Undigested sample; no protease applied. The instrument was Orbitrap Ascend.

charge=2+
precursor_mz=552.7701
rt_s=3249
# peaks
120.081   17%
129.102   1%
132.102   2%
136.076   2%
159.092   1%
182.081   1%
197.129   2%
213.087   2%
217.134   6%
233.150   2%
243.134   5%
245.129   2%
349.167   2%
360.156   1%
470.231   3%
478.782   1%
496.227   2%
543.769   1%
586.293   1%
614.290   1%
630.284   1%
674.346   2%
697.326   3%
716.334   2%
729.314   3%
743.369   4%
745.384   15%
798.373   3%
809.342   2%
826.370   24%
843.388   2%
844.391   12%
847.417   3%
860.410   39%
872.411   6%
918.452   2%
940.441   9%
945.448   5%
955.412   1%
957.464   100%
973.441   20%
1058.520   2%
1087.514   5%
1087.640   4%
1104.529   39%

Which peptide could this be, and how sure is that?
FPDAREQEI [99%]

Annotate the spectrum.
* 120.081 = Imm-F
* 132.102 = y1
* 213.087 = int. PD
* 217.134 = a2
* 243.134 = y2-H2O
* 245.129 = b2
* 360.156 = b3
* 470.231 = y8-H2O 2+
* 543.769 = p-H2O 2+
* 674.346 = y5
* 697.326 = int. PDAREQ
* 716.334 = b6
* 745.384 = y6
* 843.388 = y7-NH3
* 844.391 = b7
* 860.410 = y7
* 940.441 = y8-NH3
* 945.448 = a8
* 957.464 = y8
* 973.441 = b8
* 1104.529 = p

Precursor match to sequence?
With a calculated m/z of 552.7696, the error comes to +0.8 ppm.

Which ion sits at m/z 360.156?
What appears at m/z 360.156 is b3, namely the first 3 residues (FPD), charge 1+.

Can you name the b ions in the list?
b2, b3, b6, b7 and b8.

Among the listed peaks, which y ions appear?
y1, y5, y6, y7 and y8.